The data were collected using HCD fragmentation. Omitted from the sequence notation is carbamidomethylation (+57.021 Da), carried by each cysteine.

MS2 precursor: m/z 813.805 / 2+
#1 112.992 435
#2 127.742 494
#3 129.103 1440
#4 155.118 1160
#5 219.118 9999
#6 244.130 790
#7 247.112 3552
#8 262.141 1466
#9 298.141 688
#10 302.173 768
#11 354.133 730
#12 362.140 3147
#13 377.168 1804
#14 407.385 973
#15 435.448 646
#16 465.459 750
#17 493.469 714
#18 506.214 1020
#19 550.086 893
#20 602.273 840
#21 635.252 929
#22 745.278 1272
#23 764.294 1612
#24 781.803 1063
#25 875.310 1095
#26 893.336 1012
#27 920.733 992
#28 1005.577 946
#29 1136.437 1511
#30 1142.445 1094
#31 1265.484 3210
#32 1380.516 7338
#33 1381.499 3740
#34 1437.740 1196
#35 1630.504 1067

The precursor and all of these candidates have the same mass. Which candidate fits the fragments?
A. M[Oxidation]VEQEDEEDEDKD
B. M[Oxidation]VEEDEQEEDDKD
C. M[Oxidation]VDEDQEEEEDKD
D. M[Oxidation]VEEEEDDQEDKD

Result: C, M[Oxidation]VDEDQEEEEDKD. In terms of matched b and y ions, the counts are 5 for A, 4 for B, 11 for C and 5 for D.

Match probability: 99%
Fragment ions:
a2+ 219.118
y2-H2O+ 244.130
b2+ 247.112
y2+ 262.141
b3-CH4SO+ 298.141
b3+ 362.140
y3+ 377.168
y4+ 506.214
y5+ 635.252
y6+ 764.294
prec-CH4SO++ 781.803
y7-H2O+ 875.310
y7+ 893.336
y9+ 1136.437
y10+ 1265.484
y11+ 1380.516